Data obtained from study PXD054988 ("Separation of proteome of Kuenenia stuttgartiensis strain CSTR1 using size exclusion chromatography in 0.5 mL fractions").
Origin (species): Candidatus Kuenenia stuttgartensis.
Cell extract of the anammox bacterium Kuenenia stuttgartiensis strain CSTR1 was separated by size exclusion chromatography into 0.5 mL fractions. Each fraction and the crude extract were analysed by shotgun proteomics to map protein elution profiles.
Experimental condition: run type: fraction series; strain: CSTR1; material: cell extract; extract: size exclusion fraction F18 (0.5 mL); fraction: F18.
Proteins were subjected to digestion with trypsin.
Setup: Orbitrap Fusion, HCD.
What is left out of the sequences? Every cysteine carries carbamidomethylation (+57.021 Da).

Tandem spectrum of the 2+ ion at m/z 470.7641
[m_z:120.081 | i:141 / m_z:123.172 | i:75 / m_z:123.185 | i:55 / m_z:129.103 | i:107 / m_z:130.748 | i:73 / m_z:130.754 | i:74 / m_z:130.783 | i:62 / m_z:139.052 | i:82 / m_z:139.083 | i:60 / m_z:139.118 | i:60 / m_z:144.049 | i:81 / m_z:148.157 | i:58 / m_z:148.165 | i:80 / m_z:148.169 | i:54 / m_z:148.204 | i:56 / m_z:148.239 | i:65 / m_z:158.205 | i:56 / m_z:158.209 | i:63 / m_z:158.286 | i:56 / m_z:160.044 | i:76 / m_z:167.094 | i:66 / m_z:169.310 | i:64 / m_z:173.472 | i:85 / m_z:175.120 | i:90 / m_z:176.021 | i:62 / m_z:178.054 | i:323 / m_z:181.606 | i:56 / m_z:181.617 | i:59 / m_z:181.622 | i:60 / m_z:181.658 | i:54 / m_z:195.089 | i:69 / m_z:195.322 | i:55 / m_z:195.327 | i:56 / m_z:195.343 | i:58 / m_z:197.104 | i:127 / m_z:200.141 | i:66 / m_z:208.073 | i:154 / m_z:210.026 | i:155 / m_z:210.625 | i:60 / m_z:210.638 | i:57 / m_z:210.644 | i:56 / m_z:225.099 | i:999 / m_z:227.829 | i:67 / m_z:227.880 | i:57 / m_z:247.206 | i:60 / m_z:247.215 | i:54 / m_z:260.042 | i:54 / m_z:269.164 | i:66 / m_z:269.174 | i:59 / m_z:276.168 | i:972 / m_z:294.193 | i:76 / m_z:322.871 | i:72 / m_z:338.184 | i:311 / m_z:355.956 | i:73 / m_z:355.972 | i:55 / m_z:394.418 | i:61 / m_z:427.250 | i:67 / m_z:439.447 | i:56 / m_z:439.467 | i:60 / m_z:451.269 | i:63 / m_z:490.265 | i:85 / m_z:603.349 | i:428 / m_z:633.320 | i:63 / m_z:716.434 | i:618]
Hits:
* HSLIVSER, 0.50
* SHLIVSER, 0.45
These differ by one swap of neighbours.
Peak identities (top candidate):
y1 175.120
a2 197.104
b2 225.099
b3 338.184
b4 451.269
y4 490.265
y5 603.349
y6 716.434